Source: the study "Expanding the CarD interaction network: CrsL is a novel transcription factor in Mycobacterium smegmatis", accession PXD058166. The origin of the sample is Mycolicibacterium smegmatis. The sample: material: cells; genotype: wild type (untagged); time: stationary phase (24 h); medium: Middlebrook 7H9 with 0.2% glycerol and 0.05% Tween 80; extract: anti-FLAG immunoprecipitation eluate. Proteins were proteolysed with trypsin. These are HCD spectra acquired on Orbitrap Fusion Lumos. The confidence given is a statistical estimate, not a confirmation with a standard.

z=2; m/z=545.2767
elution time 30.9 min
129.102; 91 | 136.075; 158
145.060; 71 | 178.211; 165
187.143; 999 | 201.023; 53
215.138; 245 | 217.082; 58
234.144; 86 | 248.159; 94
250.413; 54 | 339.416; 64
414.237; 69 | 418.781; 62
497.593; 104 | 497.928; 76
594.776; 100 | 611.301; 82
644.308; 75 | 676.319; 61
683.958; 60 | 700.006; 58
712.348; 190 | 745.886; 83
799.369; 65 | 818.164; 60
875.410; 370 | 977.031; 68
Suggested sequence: TLYTTFESK
Est. probability: 99%
Alternatives: -
Precursor mass error: -0.1 ppm
Bonds covered: 4 of 8
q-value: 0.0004
Precursor neutral mass: 1088.539 Da
Stretches of unproven order: T1-L2, T5-E7, S8-K9
Peak labels: 187.143: a2; 875.410: y7; 215.138: b2; 712.348: y6; 136.075: Imm-Y; 129.102: y1-H2O; 234.144: y2; 611.301: y5; 217.082: internal ES